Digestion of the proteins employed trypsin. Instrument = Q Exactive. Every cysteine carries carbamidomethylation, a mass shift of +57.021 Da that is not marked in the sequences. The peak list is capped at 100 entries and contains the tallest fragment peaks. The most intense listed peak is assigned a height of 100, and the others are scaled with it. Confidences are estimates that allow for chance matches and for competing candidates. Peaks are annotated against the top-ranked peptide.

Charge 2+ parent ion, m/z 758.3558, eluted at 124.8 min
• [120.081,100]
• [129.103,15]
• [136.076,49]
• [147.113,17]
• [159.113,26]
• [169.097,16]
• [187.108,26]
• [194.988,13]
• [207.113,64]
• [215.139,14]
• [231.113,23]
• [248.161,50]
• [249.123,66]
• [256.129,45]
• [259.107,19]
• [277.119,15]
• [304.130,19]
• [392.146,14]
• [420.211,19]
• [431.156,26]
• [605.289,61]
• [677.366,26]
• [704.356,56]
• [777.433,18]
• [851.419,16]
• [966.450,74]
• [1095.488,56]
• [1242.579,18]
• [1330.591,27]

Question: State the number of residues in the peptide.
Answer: Residue count: 14.

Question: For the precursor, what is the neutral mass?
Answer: Multiplying (m/z − 1.00728) by 2 gives a neutral mass of 1514.697 Da.

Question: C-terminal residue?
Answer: K, that is, lysine.

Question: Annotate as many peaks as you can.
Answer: [(147.113, "y1 +K"), (248.161, "y2 +T"), (420.211, "y4 +GD"), (605.289, "y6 +NA"), (704.356, "y7 +V"), (851.419, "y8 +F"), (966.450, "y9 +D"), (1095.488, "y10 +E"), (1242.579, "y11 +F"), (187.108, "b2 +VS"), (129.103, "y1-H2O"), (169.097, "b2-H2O"), (256.129, "b3-H2O"), (159.113, "a2"), (249.123, "FE-CO internal"), (259.107, "FE-H2O internal"), (277.119, "FE internal"), (392.146, "FED internal"), (120.081, "Imm-F")]

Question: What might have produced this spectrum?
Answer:
* VSSFEDFVNAGDTK	90%

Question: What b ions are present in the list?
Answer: b2.

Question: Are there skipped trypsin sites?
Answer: None present.